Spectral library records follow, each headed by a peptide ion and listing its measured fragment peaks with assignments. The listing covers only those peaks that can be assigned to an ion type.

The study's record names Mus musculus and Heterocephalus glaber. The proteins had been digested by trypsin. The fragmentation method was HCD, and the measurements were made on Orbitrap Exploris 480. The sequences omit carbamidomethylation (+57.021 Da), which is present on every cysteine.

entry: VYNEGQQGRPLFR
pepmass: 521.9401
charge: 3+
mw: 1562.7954
Mz: [651.340, 136.076, 732.871, 529.797, 235.144, 594.316, 642.827, 532.323, 175.119, 724.362, 728.419, 263.140, 1041.564, 278.115, 585.313, 857.481, 501.287, 856.477, 585.805, 244.094, 642.330, 305.160, 492.773, 216.097, 266.666]
ab: [100.00, 50.05, 44.82, 29.98, 27.95, 18.25, 15.52, 13.53, 10.69, 9.67, 7.50, 6.86, 4.12, 3.67, 3.49, 3.29, 3.23, 3.07, 3.03, 2.92, 2.62, 2.32, 2.10, 2.02, 1.98]
label: ["y11^2+", "imm. Y", "y12^2+", "y9^2+", "a2", "y10^2+", "y11-NH3^2+", "y4", "y1", "y12-NH3^2+", "y6-NH3", "b2", "y9-NH3", "YN internal", "y10-H2O^2+", "y7-NH3 iso1", "y8^2+", "y7-NH3", "y10-NH3^2+", "NE internal", "y11-H2O^2+", "y2-NH3", "y8-NH3^2+", "NE-CO internal", "y4^2+"]
Reliability: 0.99

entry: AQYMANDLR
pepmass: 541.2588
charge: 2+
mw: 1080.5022
Mz: [882.413, 719.349, 588.310, 288.204, 200.102, 183.077, 517.272, 363.167, 175.119, 993.436]
ab: [100.00, 48.44, 40.09, 33.94, 32.62, 17.36, 12.32, 11.85, 9.75, 7.94]
label: ["y7", "y6", "y5", "y2", "b2", "b2-NH3", "y4", "b3", "y1", "y8-NH3"]
Reliability: 0.99